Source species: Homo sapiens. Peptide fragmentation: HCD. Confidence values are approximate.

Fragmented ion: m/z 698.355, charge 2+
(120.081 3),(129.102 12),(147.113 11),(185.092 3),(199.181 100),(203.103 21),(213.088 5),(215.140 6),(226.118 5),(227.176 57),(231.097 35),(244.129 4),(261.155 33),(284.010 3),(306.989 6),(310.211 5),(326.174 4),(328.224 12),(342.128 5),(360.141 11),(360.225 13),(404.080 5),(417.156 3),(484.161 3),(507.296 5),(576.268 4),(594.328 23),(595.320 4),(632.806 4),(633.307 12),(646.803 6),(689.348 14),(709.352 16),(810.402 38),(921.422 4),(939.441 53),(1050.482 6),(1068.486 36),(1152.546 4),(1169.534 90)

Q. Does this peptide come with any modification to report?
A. No modifications to list.

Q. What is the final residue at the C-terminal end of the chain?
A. Lysine (K)

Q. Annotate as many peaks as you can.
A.
m/z 147.11: y1
m/z 261.16: y2
m/z 360.23: y3
m/z 507.30: y4
m/z 594.33: y5
m/z 709.35: y6
m/z 810.40: y7
m/z 939.44: y8
m/z 1068.49: y9
m/z 1169.53: y10
m/z 227.18: b2
m/z 328.22: b3
m/z 129.10: y1-H2O
m/z 244.13: y2-NH3
m/z 1050.48: y9-H2O
m/z 576.27: y10-H2O 2+
m/z 632.81: y11-H2O 2+
m/z 310.21: b3-H2O
m/z 199.18: a2
m/z 689.35: precursor-H2O 2+
m/z 203.10: int. TE-CO
m/z 213.09: int. TE-H2O
m/z 215.14: int. LT
m/z 231.10: int. TE
m/z 342.13: int. TEE-H2O
m/z 360.14: int. TEE
m/z 120.08: Imm-F

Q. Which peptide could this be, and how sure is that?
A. LLTEETDSFVNK - confident, 99%

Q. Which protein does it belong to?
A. Tubulin polyglutamylase complex subunit 2 (TPGS2, Q68CL5), residues 234 to 245.